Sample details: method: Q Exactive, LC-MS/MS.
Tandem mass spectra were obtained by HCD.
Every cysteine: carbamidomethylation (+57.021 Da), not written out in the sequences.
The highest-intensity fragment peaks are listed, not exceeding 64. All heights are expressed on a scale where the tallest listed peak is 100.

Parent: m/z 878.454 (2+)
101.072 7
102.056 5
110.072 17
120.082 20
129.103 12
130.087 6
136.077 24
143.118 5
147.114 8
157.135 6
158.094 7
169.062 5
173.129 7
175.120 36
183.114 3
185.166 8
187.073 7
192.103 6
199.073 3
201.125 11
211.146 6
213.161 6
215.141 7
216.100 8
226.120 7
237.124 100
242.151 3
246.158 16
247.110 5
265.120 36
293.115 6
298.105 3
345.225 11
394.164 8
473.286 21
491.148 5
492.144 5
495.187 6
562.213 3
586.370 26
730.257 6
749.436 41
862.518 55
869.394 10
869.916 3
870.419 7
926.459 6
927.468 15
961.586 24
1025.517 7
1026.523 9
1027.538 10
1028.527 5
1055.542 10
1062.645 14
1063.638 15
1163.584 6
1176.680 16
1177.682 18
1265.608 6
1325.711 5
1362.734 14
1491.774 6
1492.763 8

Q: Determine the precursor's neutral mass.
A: It is 1754.893 Da, since (m/z − 1.00728) × 2 gives that value.

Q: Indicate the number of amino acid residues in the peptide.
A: 15 residues long.

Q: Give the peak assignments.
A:
175.12 → y1 +R
246.16 → y2 +A
345.23 → y3 +V
473.29 → y4 +Q
586.37 → y5 +L
749.44 → y6 +Y
862.52 → y7 +L
961.59 → y8 +V
1062.65 → y9 +T
1176.68 → y10 +N
1362.73 → y12 +GE
265.12 → b2 +TY
394.16 → b3 +E
158.09 → y1-NH3
247.11 → b2-H2O
562.21 → b5-H2O
1265.61 → b11-H2O
237.12 → a2
169.06 → internal EG-H2O
173.13 → internal TV-CO
183.11 → internal TV-H2O
185.17 → internal VL-CO
187.07 → internal EG
201.13 → internal TV
213.16 → internal VL
216.10 → internal NT
242.15 → internal LQ
293.12 → internal YE
101.07 → immonium Q
102.06 → immonium E
136.08 → immonium Y
1177.68 → y10 13C

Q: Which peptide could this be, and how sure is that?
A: TYEGENTVLYLQVAR (99%)

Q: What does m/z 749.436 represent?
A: Peak at m/z 749.436, assigned y6: the last 6 residues (YLQVAR), charge 1+.

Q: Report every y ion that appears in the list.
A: y1, y2, y3, y4, y5, y6, y7, y8, y9, y10 and y12.

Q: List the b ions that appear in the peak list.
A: b2 and b3.

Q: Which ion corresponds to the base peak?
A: That peak, m/z 237.124, is a2: the first 2 residues (TY), charge 1+, minus CO.